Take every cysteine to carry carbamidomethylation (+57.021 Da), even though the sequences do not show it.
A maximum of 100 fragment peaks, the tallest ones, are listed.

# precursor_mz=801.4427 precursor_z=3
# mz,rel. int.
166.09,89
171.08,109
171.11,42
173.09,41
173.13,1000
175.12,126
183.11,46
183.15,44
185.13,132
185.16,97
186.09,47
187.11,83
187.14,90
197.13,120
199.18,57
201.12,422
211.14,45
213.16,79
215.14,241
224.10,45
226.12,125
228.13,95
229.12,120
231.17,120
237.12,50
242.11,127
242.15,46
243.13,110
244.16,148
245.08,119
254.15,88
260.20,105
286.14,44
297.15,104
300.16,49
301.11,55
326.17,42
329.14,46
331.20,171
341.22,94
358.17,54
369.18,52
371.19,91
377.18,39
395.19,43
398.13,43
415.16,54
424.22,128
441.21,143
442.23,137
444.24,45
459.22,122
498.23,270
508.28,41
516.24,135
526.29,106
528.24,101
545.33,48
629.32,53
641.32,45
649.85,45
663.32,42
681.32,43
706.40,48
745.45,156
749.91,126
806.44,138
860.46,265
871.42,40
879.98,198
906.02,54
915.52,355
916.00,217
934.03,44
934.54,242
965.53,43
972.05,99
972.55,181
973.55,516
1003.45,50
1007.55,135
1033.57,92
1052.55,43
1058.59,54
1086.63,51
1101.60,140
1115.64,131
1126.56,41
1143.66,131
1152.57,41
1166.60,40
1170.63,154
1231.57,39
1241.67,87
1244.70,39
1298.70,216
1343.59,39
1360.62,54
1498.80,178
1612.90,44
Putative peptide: SISTALAFLSLGAHN(deam)TTLTEILK
Assignment confidence: 99%
Modifications: deamidation on N15
Monoisotopic mass: 2401.3104 Da
Precursor mass error: -1.7 ppm
Intensity explained: 41%
Taxon: Homo sapiens
Measured neutral mass: 2401.306 Da
Order taken from the database: S1-I2, S3-T4, L6-A7, N15-E20, L22-K23
Assignments: LG internal = 171.11; TA internal = 173.09; a2 = 173.13; b2-H2O = 183.11; AL internal = 185.13; y3++ = 187.14; TL-H2O internal = 197.13; b2 = 201.12; TL internal = 215.14; LGA internal = 242.15; EI internal = 243.13; y2 = 260.20; b4-H2O = 371.19; b5-H2O = 442.23; y9-H2O++ = 508.28; y12++ = 649.85; y13++ = 706.40; y14++ = 749.91; y15++ = 806.44; y16++ = 879.98; y18++ = 972.05; y18++ isotope = 972.55; y19++ = 1007.55; y9 = 1033.57; b11-H2O = 1086.63; y21++ = 1101.60; y10 = 1170.63; y11 = 1241.67; y12 = 1298.70; y14 = 1498.80

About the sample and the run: Origin (species): Homo sapiens. Sample details: material: lung tissue; clinical group: lung adenocarcinoma tumor; method: nanoLC-MS/MS, Q Exactive Plus, data-dependent, label-free. Acquired with HCD fragmentation.